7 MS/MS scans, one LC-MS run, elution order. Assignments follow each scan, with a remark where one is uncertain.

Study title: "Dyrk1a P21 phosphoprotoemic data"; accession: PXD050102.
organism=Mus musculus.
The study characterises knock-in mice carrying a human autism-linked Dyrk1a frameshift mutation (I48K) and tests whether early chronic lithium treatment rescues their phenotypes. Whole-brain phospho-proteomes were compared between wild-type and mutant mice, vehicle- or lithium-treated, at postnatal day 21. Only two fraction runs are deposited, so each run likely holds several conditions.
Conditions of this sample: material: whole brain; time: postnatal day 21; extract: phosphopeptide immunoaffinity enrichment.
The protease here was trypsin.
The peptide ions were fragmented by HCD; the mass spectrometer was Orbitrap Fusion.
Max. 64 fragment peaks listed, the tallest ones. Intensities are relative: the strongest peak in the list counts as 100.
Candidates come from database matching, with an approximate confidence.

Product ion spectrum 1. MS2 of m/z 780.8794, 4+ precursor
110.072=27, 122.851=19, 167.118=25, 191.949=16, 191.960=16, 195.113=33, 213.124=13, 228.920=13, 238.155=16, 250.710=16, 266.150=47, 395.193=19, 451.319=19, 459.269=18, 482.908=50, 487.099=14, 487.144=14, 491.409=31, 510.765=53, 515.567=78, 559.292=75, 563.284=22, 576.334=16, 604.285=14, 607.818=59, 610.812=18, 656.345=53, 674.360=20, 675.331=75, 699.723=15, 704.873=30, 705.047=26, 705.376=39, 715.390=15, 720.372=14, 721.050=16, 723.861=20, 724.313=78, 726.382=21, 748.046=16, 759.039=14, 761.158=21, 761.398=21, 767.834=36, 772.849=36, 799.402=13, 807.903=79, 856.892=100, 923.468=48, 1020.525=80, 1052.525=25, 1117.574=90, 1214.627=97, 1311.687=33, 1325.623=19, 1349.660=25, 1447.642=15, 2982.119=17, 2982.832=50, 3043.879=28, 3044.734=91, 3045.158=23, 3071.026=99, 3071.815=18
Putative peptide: [TMTpro]-HS[Phospho]YPGSHPAEPPAPPPPPPTHEGLGGR
Match probability: 65%
Close rivals: [TMTpro]-HSYPGS[Phospho]HPAEPPAPPPPPPTHEGLGGR - 25%
Protein: Protein ELFN1 (Elfn1, Q8C8T7)
Organism: Mus musculus
What each peak is under the best match:
110.072=27 "immonium H", 122.851=19 "unknown", 167.118=25 "internal-PP-CO", 191.949=16 "unknown", 191.960=16 "unknown", 195.113=33 "internal-PP", 213.124=13 "unknown", 228.920=13 "unknown", 238.155=16 "unknown", 250.710=16 "unknown", 266.150=47 "internal-PPA", 395.193=19 "internal-PAEP", 451.319=19 "unknown", 459.269=18 "y5", 482.908=50 "unknown", 487.099=14 "unknown", 487.144=14 "unknown", 491.409=31 "unknown", 510.765=53 "y10^2", 515.567=78 "b11^3", 559.292=75 "y11^2", 563.284=22 "internal-PAEPPA", 576.334=16 "unknown", 604.285=14 "unknown", 607.818=59 "y12^2", 610.812=18 "b9-H3PO4^2", 656.345=53 "y13^2", 674.360=20 "b3-H3PO4", 675.331=75 "b10-H3PO4^2", 699.723=15 "unknown", 704.873=30 "y14^2", 705.047=26 "unknown", 705.376=39 "y14^2 iso1", 715.390=15 "unknown", 720.372=14 "unknown", 721.050=16 "unknown", 723.861=20 "b11-H3PO4^2", 724.313=78 "b10^2", 726.382=21 "unknown", 748.046=16 "unknown", 759.039=14 "unknown", 761.158=21 "unknown", 761.398=21 "unknown", 767.834=36 "unknown", 772.849=36 "b11^2", 799.402=13 "unknown", 807.903=79 "b13-H3PO4^2", 856.892=100 "b13^2", 923.468=48 "y9", 1020.525=80 "y10", 1052.525=25 "b7-H3PO4", 1117.574=90 "y11", 1214.627=97 "y12", 1311.687=33 "y13", 1325.623=19 "unknown", 1349.660=25 "b10-H3PO4", 1447.642=15 "b10", 2982.119=17 "unknown", 2982.832=50 "unknown", 3043.879=28 "unknown", 3044.734=91 "unknown", 3045.158=23 "unknown", 3071.026=99 "unknown", 3071.815=18 "unknown"

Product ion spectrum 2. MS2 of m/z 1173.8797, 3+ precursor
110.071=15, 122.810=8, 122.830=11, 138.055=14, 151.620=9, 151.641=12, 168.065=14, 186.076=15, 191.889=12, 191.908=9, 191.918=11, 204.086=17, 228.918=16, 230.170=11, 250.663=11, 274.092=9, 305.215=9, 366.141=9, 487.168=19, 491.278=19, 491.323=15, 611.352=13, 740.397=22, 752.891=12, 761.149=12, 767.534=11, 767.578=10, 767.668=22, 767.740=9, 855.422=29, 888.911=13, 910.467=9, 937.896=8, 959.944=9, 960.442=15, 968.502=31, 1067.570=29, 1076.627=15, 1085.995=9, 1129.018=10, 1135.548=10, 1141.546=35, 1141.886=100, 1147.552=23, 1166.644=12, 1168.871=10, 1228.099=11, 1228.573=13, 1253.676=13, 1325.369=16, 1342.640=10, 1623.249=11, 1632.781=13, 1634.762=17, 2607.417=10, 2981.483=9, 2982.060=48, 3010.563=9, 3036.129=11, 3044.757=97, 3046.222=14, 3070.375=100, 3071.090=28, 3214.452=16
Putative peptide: [TMTpro]-NHRES[Phospho]NSNQC[Carbamidomethyl]VYAAHNSVVIDEC[Carbamidomethyl]K[TMTpro]
Match probability: 45%
Close rivals: [TMTpro]-NHRESNS[Phospho]NQC[Carbamidomethyl]VYAAHNSVVIDEC[Carbamidomethyl]K[TMTpro] - 40%
What each peak is under the best match:
110.071=15 "immonium H", 122.810=8 "unknown", 122.830=11 "unknown", 138.055=14 "unknown", 151.620=9 "unknown", 151.641=12 "unknown", 168.065=14 "unknown", 186.076=15 "unknown", 191.889=12 "unknown", 191.908=9 "unknown", 191.918=11 "unknown", 204.086=17 "unknown", 228.918=16 "unknown", 230.170=11 "unknown", 250.663=11 "unknown", 274.092=9 "unknown", 305.215=9 "whole tag", 366.141=9 "unknown", 487.168=19 "unknown", 491.278=19 "unknown", 491.323=15 "unknown", 611.352=13 "y2", 740.397=22 "y3", 752.891=12 "y10^2", 761.149=12 "unknown", 767.534=11 "unknown", 767.578=10 "unknown", 767.668=22 "unknown", 767.740=9 "unknown", 855.422=29 "y4", 888.911=13 "unknown", 910.467=9 "unknown", 937.896=8 "unknown", 959.944=9 "unknown", 960.442=15 "unknown", 968.502=31 "y5", 1067.570=29 "y6", 1076.627=15 "unknown", 1085.995=9 "unknown", 1129.018=10 "unknown", 1135.548=10 "unknown", 1141.546=35 "unknown", 1141.886=100 "unknown", 1147.552=23 "y17-NH3^2", 1166.644=12 "y7", 1168.871=10 "unknown", 1228.099=11 "unknown", 1228.573=13 "unknown", 1253.676=13 "y8", 1325.369=16 "unknown", 1342.640=10 "unknown", 1623.249=11 "unknown", 1632.781=13 "unknown", 1634.762=17 "unknown", 2607.417=10 "unknown", 2981.483=9 "unknown", 2982.060=48 "unknown", 3010.563=9 "unknown", 3036.129=11 "unknown", 3044.757=97 "unknown", 3046.222=14 "unknown", 3070.375=100 "unknown", 3071.090=28 "unknown", 3214.452=16 "unknown"

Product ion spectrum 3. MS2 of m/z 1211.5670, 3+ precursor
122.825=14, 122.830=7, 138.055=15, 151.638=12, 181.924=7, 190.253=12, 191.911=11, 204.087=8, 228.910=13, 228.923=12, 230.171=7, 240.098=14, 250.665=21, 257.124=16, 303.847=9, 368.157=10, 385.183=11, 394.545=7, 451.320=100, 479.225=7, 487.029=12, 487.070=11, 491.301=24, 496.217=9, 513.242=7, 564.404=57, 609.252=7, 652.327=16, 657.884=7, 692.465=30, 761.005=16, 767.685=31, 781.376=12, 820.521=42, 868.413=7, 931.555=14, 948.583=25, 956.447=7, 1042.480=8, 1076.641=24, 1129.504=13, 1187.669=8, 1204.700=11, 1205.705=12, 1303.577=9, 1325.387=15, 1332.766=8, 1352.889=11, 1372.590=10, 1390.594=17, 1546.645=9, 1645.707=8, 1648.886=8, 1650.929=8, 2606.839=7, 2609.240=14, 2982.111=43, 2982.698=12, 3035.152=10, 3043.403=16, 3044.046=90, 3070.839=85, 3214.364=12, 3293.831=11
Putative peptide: [TMTpro]-M[Oxidation]AEESSSSSSSSS[Phospho]PTAATSQQQQQQQLK[TMTpro]
Match probability: 75%
Close rivals: [TMTpro]-M[Oxidation]AEESSSSSSSS[Phospho]SPTAATSQQQQQQQLK[TMTpro] - 10%; [TMTpro]-M[Oxidation]AEESSSSSSSSSPT[Phospho]AATSQQQQQQQLK[TMTpro] - 5%
Protein: Cullin-4B (Cul4b, A2A432)
Organism: Mus musculus
What each peak is under the best match:
122.825=14 "unknown", 122.830=7 "unknown", 138.055=15 "unknown", 151.638=12 "unknown", 181.924=7 "unknown", 190.253=12 "unknown", 191.911=11 "unknown", 204.087=8 "unknown", 228.910=13 "unknown", 228.923=12 "unknown", 230.171=7 "unknown", 240.098=14 "unknown", 250.665=21 "unknown", 257.124=16 "unknown", 303.847=9 "unknown", 368.157=10 "unknown", 385.183=11 "internal-QQQ", 394.545=7 "unknown", 451.320=100 "y1", 479.225=7 "unknown", 487.029=12 "unknown", 487.070=11 "unknown", 491.301=24 "unknown", 496.217=9 "unknown", 513.242=7 "internal-QQQQ", 564.404=57 "y2", 609.252=7 "unknown", 652.327=16 "b3", 657.884=7 "unknown", 692.465=30 "y3", 761.005=16 "unknown", 767.685=31 "unknown", 781.376=12 "b4", 820.521=42 "y4", 868.413=7 "b5", 931.555=14 "y5-NH3", 948.583=25 "y5", 956.447=7 "unknown", 1042.480=8 "b7", 1076.641=24 "y6", 1129.504=13 "b8", 1187.669=8 "y7-NH3", 1204.700=11 "y7", 1205.705=12 "y7 iso1", 1303.577=9 "b10", 1325.387=15 "unknown", 1332.766=8 "y8", 1352.889=11 "unknown", 1372.590=10 "b11-H2O", 1390.594=17 "b11", 1546.645=9 "b13-H3PO4", 1645.707=8 "unknown", 1648.886=8 "y11", 1650.929=8 "unknown", 2606.839=7 "unknown", 2609.240=14 "unknown", 2982.111=43 "unknown", 2982.698=12 "unknown", 3035.152=10 "unknown", 3043.403=16 "unknown", 3044.046=90 "unknown", 3070.839=85 "unknown", 3214.364=12 "unknown", 3293.831=11 "unknown"

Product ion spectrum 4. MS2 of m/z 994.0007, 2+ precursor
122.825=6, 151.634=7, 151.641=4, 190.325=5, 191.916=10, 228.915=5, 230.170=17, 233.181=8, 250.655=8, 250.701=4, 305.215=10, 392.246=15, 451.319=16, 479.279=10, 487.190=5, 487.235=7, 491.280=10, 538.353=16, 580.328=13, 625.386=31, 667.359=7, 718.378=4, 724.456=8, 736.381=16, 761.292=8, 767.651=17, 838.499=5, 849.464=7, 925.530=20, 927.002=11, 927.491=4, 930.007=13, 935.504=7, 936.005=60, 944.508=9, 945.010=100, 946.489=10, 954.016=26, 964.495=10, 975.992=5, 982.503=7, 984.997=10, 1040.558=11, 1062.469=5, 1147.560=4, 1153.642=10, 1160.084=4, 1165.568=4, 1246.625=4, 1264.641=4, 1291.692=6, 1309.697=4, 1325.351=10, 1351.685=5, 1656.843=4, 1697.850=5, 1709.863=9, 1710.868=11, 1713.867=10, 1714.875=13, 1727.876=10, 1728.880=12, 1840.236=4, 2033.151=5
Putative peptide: [TMTpro]-SSTSS[Phospho]IDSNVSSK[TMTpro]
Match probability: 95%
Close rivals: -
PTMs: a TMTpro tag on the N-terminus, phosphorylation on S5 and a TMTpro tag on K13
Bonds covered: 12 of 12
Protein: Neuron navigator 3 (Nav3, Q80TN7)
Organism: Mus musculus
What each peak is:
122.825=6 "unknown", 151.634=7 "unknown", 151.641=4 "unknown", 190.325=5 "unknown", 191.916=10 "unknown", 228.915=5 "unknown", 230.170=17 "unknown", 233.181=8 "unknown", 250.655=8 "unknown", 250.701=4 "unknown", 305.215=10 "whole tag", 392.246=15 "b1", 451.319=16 "y1", 479.279=10 "b2", 487.190=5 "unknown", 487.235=7 "unknown", 491.280=10 "unknown", 538.353=16 "y2", 580.328=13 "b3", 625.386=31 "y3", 667.359=7 "b4", 718.378=4 "unknown", 724.456=8 "y4", 736.381=16 "b5-H3PO4", 761.292=8 "unknown", 767.651=17 "unknown", 838.499=5 "y5", 849.464=7 "b6-H3PO4", 925.530=20 "y6", 927.002=11 "unknown", 927.491=4 "unknown", 930.007=13 "unknown", 935.504=7 "unknown", 936.005=60 "unknown", 944.508=9 "unknown", 945.010=100 "prec-H3PO4^2", 946.489=10 "unknown", 954.016=26 "unknown", 964.495=10 "b7-H3PO4", 975.992=5 "unknown", 982.503=7 "unknown", 984.997=10 "prec-H2O^2", 1040.558=11 "y7", 1062.469=5 "b7", 1147.560=4 "unknown", 1153.642=10 "y8", 1160.084=4 "unknown", 1165.568=4 "b9-H3PO4", 1246.625=4 "unknown", 1264.641=4 "b10-H3PO4", 1291.692=6 "unknown", 1309.697=4 "y10-H3PO4", 1325.351=10 "unknown", 1351.685=5 "unknown", 1656.843=4 "unknown", 1697.850=5 "unknown", 1709.863=9 "unknown", 1710.868=11 "unknown", 1713.867=10 "unknown", 1714.875=13 "unknown", 1727.876=10 "unknown", 1728.880=12 "unknown", 1840.236=4 "unknown", 2033.151=5 "unknown"

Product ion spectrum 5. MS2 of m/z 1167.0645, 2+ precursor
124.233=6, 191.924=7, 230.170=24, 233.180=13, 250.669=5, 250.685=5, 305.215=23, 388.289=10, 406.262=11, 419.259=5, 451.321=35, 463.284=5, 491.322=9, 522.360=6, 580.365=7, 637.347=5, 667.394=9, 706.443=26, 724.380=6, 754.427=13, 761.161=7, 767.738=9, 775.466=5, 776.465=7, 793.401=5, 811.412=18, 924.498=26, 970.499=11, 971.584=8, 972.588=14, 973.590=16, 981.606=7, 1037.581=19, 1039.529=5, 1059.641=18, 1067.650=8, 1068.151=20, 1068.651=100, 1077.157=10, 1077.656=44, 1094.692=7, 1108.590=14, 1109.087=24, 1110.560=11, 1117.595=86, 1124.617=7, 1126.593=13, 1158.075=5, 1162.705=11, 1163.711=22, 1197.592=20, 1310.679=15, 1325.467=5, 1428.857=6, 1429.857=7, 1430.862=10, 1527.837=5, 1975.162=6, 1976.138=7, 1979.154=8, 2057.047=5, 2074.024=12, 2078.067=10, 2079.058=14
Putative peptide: [TMTpro]-GTSFEAAATS[Phospho]GGSASSEK[TMTpro]
Match probability: 35%
Close rivals: [TMTpro]-GTSFEAAAT[Phospho]SGGSASSEK[TMTpro] - 25%; [TMTpro]-GTSFEAAATSGGS[Phospho]ASSEK[TMTpro] - 15%; [TMTpro]-GTS[Phospho]FEAAATSGGSASSEK[TMTpro] - 10%
Protein: Electron transfer flavoprotein subunit alpha, mitochondrial (Etfa, Q99LC5)
Organism: Mus musculus
What each peak is under the best match:
124.233=6 "unknown", 191.924=7 "unknown", 230.170=24 "unknown", 233.180=13 "unknown", 250.669=5 "unknown", 250.685=5 "unknown", 305.215=23 "whole tag", 388.289=10 "unknown", 406.262=11 "unknown", 419.259=5 "unknown", 451.321=35 "y1", 463.284=5 "b2", 491.322=9 "unknown", 522.360=6 "unknown", 580.365=7 "y2", 637.347=5 "unknown", 667.394=9 "y3", 706.443=26 "unknown", 724.380=6 "unknown", 754.427=13 "y4", 761.161=7 "unknown", 767.738=9 "unknown", 775.466=5 "unknown", 776.465=7 "unknown", 793.401=5 "unknown", 811.412=18 "unknown", 924.498=26 "unknown", 970.499=11 "unknown", 971.584=8 "unknown", 972.588=14 "unknown", 973.590=16 "unknown", 981.606=7 "unknown", 1037.581=19 "unknown", 1039.529=5 "b8", 1059.641=18 "unknown", 1067.650=8 "unknown", 1068.151=20 "unknown", 1068.651=100 "unknown", 1077.157=10 "unknown", 1077.656=44 "unknown", 1094.692=7 "unknown", 1108.590=14 "unknown", 1109.087=24 "unknown", 1110.560=11 "unknown", 1117.595=86 "unknown", 1124.617=7 "unknown", 1126.593=13 "unknown", 1158.075=5 "unknown", 1162.705=11 "unknown", 1163.711=22 "unknown", 1197.592=20 "unknown", 1310.679=15 "unknown", 1325.467=5 "unknown", 1428.857=6 "unknown", 1429.857=7 "unknown", 1430.862=10 "unknown", 1527.837=5 "unknown", 1975.162=6 "unknown", 1976.138=7 "unknown", 1979.154=8 "unknown", 2057.047=5 "unknown", 2074.024=12 "unknown", 2078.067=10 "unknown", 2079.058=14 "unknown"

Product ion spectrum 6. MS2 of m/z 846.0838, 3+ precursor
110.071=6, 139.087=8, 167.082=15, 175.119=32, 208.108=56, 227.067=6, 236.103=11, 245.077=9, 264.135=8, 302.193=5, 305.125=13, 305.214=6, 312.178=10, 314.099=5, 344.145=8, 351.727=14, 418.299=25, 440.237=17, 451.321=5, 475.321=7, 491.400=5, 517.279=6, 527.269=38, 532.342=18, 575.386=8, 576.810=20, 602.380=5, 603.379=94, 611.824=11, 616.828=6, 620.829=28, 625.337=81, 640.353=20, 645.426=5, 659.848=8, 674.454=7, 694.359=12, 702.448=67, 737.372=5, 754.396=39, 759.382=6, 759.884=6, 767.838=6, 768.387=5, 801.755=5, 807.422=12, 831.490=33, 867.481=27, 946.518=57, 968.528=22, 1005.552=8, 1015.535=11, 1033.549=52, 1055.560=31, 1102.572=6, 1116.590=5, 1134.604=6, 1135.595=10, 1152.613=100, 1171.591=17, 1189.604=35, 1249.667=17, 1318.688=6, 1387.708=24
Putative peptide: [TMTpro]-LGGAVEDSSS[Phospho]PPSTLNLSGAHR
Match probability: 99%
Close rivals: -
PTMs: a TMTpro tag on the N-terminus and phosphorylation on S10
Bonds covered: 19 of 21
Protein: Caytaxin (Atcay, Q8BHE3)
Organism: Mus musculus
What each peak is:
110.071=6 "immonium H", 139.087=8 "unknown", 167.082=15 "unknown", 175.119=32 "y1", 208.108=56 "unknown", 227.067=6 "internal-ED-H2O", 236.103=11 "unknown", 245.077=9 "internal-ED", 264.135=8 "y5^2", 302.193=5 "unknown", 305.125=13 "unknown", 305.214=6 "whole tag", 312.178=10 "y2", 314.099=5 "unknown", 344.145=8 "internal-VED", 351.727=14 "unknown", 418.299=25 "b1", 440.237=17 "y4", 451.321=5 "unknown", 475.321=7 "b2", 491.400=5 "unknown", 517.279=6 "unknown", 527.269=38 "y5", 532.342=18 "b3", 575.386=8 "a4", 576.810=20 "y11^2", 602.380=5 "unknown", 603.379=94 "b4", 611.824=11 "unknown", 616.828=6 "y12-NH3^2", 620.829=28 "unknown", 625.337=81 "y12^2", 640.353=20 "y6", 645.426=5 "unknown", 659.848=8 "y13-H3PO4^2", 674.454=7 "a5", 694.359=12 "unknown", 702.448=67 "b5", 737.372=5 "y7-NH3", 754.396=39 "y7", 759.382=6 "unknown", 759.884=6 "unknown", 767.838=6 "unknown", 768.387=5 "unknown", 801.755=5 "unknown", 807.422=12 "unknown", 831.490=33 "b6", 867.481=27 "y8", 946.518=57 "b7", 968.528=22 "y9", 1005.552=8 "a8", 1015.535=11 "b8-H2O", 1033.549=52 "b8", 1055.560=31 "y10", 1102.572=6 "b9-H2O", 1116.590=5 "unknown", 1134.604=6 "y11-H2O", 1135.595=10 "y11-NH3", 1152.613=100 "y11", 1171.591=17 "unknown", 1189.604=35 "b10-H3PO4", 1249.667=17 "y12", 1318.688=6 "y13-H3PO4", 1387.708=24 "unknown"

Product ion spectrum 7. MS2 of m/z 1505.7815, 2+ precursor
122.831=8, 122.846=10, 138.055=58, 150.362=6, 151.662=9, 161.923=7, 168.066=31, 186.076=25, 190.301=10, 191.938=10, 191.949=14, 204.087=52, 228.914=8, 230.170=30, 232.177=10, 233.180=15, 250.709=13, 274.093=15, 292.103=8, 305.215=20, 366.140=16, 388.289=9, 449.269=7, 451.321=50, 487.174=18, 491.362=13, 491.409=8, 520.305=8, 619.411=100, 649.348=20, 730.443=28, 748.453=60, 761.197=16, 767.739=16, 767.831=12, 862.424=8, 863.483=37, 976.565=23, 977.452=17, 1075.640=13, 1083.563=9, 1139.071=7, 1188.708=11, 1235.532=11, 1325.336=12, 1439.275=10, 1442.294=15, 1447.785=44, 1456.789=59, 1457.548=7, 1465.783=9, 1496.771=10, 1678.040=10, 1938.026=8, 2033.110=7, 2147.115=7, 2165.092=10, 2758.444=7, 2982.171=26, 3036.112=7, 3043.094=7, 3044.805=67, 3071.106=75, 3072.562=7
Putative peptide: [TMTpro]-GSAEGS[Phospho]SDEEGK[TMTpro]LVIDEPAK[TMTpro]
Match probability: 50%
Close rivals: [TMTpro]-GSAEGSS[Phospho]DEEGK[TMTpro]LVIDEPAK[TMTpro] - 50%
Protein: Hepatoma-derived growth factor (Hdgf, P51859)
Organism: Mus musculus
What each peak is under the best match:
122.831=8 "unknown", 122.846=10 "unknown", 138.055=58 "unknown", 150.362=6 "unknown", 151.662=9 "unknown", 161.923=7 "unknown", 168.066=31 "unknown", 186.076=25 "unknown", 190.301=10 "unknown", 191.938=10 "unknown", 191.949=14 "unknown", 204.087=52 "unknown", 228.914=8 "unknown", 230.170=30 "unknown", 232.177=10 "unknown", 233.180=15 "unknown", 250.709=13 "unknown", 274.093=15 "unknown", 292.103=8 "unknown", 305.215=20 "whole tag", 366.140=16 "unknown", 388.289=9 "unknown", 449.269=7 "b2", 451.321=50 "y1", 487.174=18 "unknown", 491.362=13 "unknown", 491.409=8 "unknown", 520.305=8 "b3", 619.411=100 "y3", 649.348=20 "b4", 730.443=28 "y4-H2O", 748.453=60 "y4", 761.197=16 "unknown", 767.739=16 "unknown", 767.831=12 "unknown", 862.424=8 "b7-H3PO4", 863.483=37 "y5", 976.565=23 "y6", 977.452=17 "b8-H3PO4", 1075.640=13 "y7", 1083.563=9 "unknown", 1139.071=7 "unknown", 1188.708=11 "y8", 1235.532=11 "b10-H3PO4", 1325.336=12 "unknown", 1439.275=10 "unknown", 1442.294=15 "unknown", 1447.785=44 "unknown", 1456.789=59 "prec-H3PO4^2", 1457.548=7 "unknown", 1465.783=9 "unknown", 1496.771=10 "prec-H2O^2", 1678.040=10 "y10", 1938.026=8 "unknown", 2033.110=7 "unknown", 2147.115=7 "unknown", 2165.092=10 "unknown", 2758.444=7 "unknown", 2982.171=26 "unknown", 3036.112=7 "unknown", 3043.094=7 "unknown", 3044.805=67 "unknown", 3071.106=75 "unknown", 3072.562=7 "unknown"